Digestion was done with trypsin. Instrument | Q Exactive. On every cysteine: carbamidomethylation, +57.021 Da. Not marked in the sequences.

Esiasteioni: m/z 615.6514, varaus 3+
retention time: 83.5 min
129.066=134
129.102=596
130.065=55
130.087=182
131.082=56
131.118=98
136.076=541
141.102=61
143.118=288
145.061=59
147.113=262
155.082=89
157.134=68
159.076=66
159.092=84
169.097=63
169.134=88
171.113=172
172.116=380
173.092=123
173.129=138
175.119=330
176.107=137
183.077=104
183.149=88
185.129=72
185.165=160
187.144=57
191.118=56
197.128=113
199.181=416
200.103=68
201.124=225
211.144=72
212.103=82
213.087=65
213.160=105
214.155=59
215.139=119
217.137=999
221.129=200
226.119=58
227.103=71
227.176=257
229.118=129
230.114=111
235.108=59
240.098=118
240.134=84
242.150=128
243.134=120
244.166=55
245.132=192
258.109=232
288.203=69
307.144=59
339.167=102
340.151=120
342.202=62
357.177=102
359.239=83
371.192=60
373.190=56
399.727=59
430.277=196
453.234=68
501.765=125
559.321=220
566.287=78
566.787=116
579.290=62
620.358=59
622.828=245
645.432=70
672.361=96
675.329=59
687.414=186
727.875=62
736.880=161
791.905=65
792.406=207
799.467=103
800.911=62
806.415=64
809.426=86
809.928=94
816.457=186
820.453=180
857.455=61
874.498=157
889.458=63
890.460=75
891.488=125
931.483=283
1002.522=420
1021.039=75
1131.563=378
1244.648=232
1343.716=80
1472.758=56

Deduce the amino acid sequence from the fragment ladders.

The precursor has m/z 615.6514 and charge 3+, which gives a neutral mass of 1843.932 Da.

Reading from the C-terminal end, the y series starts at water plus a proton (19.018):
y1 175.119: +156.101 = R
y2 288.203: +113.084 = L/I
y3 359.239: +71.036 = A
y4 430.277: +71.038 = A
y5 559.321: +129.044 = E
y6 687.414: +128.093 = K
y7 816.457: +129.043 = E
y8 931.483: +115.026 = D
y9 1002.522: +71.039 = A
y10 1131.563: +129.041 = E
y11 1244.648: +113.085 = L/I
y12 1343.716: +99.068 = V
y13 1472.758: +129.042 = E
Delta (MH+ - last y): 372.18 = a gap (residues unknown)

b-ion ladder, read starting at the N-terminus, from a single proton (1.007):
b2 245.132: +244.125 = perhaps F + P, or L/I + M (order unknown)
b3 373.190: +128.058 = Q

What the steps support is (244.125 Da)QEVLEADEKEAALR; they leave the rest open. L is written for L/I.

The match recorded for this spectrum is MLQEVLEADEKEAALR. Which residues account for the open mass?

The gap of 244.125 is ML, calculated 244.125.
Calculated mass 1843.935 Da; observed 1843.932 Da.

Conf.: 99%
Fragment assignments:
y1: 175.119
a2: 217.137
b2: 245.132
y2: 288.203
int(QEV-H2O): 339.167
int(EVL): 342.202
int(QEV): 357.177
y3: 359.239
int(LQE): 371.192
b3: 373.190
y7-H2O 2+: 399.727
y4: 430.277
y9 2+: 501.765
y5: 559.321
y10 2+: 566.287
y11 2+: 622.828
y12 2+: 672.361
y6: 687.414
y13-H2O 2+: 727.875
y13 2+: 736.880
y14-H2O 2+: 791.905
y14-NH3 2+: 792.406
y14 2+: 800.911
y7: 816.457
y15 2+: 857.455
y8: 931.483
y9: 1002.522
y10: 1131.563
y11: 1244.648
y12: 1343.716
y13: 1472.758